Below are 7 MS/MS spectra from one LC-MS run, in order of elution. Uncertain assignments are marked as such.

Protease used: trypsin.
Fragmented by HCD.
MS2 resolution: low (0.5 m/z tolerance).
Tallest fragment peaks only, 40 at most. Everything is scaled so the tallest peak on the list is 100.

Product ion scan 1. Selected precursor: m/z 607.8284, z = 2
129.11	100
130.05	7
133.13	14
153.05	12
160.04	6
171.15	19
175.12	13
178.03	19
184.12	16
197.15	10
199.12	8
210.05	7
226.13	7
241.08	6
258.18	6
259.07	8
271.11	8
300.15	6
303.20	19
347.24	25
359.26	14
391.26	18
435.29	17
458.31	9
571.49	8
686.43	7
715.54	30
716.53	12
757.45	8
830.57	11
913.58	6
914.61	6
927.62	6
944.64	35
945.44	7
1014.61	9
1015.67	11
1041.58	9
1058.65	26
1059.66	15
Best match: (+57.02)-VNNDGSLVALR, probability 85%
Fragment matches:
m/z 129.11: a1
m/z 175.12: y1
m/z 271.11: b2
m/z 359.26: y3
m/z 458.31: y4
m/z 571.49: y5
m/z 715.54: y7
m/z 716.53: y7 isotope
m/z 757.45: b7
m/z 830.57: y8
m/z 944.64: y9
m/z 1041.58: y10-NH3
m/z 1058.65: y10
m/z 1059.66: y10 isotope

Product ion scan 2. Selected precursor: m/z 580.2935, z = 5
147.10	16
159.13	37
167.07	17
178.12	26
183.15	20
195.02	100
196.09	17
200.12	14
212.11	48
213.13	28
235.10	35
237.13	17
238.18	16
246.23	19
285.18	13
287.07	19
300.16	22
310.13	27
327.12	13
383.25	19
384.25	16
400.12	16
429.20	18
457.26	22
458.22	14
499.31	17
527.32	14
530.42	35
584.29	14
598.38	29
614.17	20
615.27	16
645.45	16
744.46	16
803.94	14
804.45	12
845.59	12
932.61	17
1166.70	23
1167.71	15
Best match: (+57.02)-QMDFWKPDSVAQIKPHSTVDFHVK, probability 25%; or QM(+57.02)DFWKPDSVAQIKPHSTVDFHVK, probability 5%
The peaks do not settle the modification site.
Fragment matches under the best match:
m/z 147.10: y1
m/z 159.13: imm W
m/z 246.23: y2
m/z 300.16: b2-NH3
m/z 383.25: y3
m/z 530.42: y4
m/z 645.45: y5
m/z 744.46: y6
m/z 803.94: y14 2+
m/z 845.59: y7
m/z 932.61: y8
m/z 1166.70: y10
m/z 1167.71: y10 isotope

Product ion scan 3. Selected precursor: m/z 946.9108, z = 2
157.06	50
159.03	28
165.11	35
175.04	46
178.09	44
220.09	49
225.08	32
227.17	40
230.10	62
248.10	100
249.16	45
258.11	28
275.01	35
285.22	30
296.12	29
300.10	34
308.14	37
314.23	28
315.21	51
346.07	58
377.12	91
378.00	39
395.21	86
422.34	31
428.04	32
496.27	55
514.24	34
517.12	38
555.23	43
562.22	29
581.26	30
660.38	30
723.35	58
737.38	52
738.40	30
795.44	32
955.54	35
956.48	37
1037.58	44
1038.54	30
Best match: C(+57.02)SFC(+57.02)NAVVMSHGTLYF, probability 85%
Fragment matches:
m/z 220.09: a2
m/z 230.10: b2-H2O
m/z 248.10: b2
m/z 395.21: b3
m/z 555.23: b4
m/z 737.38: y6
m/z 738.40: y6 isotope
m/z 955.54: y8

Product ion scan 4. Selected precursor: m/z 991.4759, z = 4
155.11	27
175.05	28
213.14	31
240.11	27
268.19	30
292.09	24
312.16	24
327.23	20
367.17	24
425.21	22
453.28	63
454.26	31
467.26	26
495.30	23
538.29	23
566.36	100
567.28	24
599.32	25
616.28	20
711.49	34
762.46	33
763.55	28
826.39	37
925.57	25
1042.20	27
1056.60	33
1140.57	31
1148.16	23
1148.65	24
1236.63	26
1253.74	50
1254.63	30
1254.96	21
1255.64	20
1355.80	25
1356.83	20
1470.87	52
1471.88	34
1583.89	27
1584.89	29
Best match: VSEHIPVYQQEDDQPDVWTLLN(+0.98)GNKDDFLIYDR, probability 80%; or VSEHIPVYQQEDDQPDVWTLLNGN(+0.98)KDDFLIYDR, probability 10%
The peaks do not settle the modification site.
Fragment matches under the best match:
m/z 175.05: y1
m/z 425.21: a4
m/z 453.28: y3 or b4
m/z 538.29: a5
m/z 566.36: y4 or b5
m/z 762.46: b7
m/z 826.39: y6
m/z 925.57: b8
m/z 1042.20: y17 2+
m/z 1056.60: y8
m/z 1148.16: y19 2+
m/z 1355.80: y11
m/z 1356.83: y11 isotope
m/z 1470.87: y12
m/z 1471.88: y12 isotope
m/z 1583.89: y13
m/z 1584.89: y13 isotope

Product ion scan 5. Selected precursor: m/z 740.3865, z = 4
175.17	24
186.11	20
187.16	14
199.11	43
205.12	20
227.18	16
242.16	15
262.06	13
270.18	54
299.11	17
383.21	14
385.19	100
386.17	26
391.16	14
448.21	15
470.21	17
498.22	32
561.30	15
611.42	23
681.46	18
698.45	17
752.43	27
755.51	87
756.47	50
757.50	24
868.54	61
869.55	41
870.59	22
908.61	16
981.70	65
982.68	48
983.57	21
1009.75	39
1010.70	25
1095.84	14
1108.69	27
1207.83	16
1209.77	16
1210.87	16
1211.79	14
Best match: (+57.02)-FGGEFTPELQANFQKVVTGVANALAHR, probability 30%; or FGGEFTPE(+57.02)LQANFQKVVTGVANALAHR, probability 20%; or FGGE(+57.02)FTPELQANFQKVVTGVANALAHR, probability 15%; or FGGEFTPELQANFQK(+57.02)VVTGVANALAHR, probability 5%
The peaks do not settle the modification site.
Fragment matches under the best match:
m/z 175.17: y1
m/z 205.12: b1
m/z 262.06: b2
m/z 383.21: y3
m/z 448.21: b4
m/z 681.46: y6
m/z 752.43: y7
m/z 755.51: y21 3+
m/z 908.61: y9
m/z 1009.75: y10
m/z 1010.70: y10 isotope
m/z 1108.69: y11
m/z 1207.83: y12

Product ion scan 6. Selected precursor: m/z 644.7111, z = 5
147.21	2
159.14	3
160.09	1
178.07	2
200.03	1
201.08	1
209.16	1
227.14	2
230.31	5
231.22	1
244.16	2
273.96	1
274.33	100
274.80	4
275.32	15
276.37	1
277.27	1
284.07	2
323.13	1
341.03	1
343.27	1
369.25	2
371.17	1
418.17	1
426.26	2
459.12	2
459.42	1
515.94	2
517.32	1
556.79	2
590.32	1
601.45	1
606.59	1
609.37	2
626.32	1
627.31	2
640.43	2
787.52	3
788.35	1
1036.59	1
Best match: unidentified

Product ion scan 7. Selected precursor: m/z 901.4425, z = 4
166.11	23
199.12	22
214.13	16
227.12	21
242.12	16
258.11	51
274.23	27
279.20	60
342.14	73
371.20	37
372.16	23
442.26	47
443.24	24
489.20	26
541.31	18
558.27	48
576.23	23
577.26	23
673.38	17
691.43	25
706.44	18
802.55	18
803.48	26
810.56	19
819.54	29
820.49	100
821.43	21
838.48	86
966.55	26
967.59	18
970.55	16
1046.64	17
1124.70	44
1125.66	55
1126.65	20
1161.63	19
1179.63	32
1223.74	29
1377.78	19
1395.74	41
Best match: (+43.01)-DVLAVIEKPTGSEQPAGC(+57.02)LENQVSAFLEEIC(+57.02)R, probability 40%
Fragment matches:
m/z 258.11: b2
m/z 371.20: b3
m/z 442.26: b4
m/z 541.31: b5
m/z 577.26: y4
m/z 706.44: y5
m/z 802.55: y6-NH3
m/z 819.54: y6
m/z 966.55: y7
m/z 967.59: y7 isotope
m/z 1124.70: y9
m/z 1223.74: y10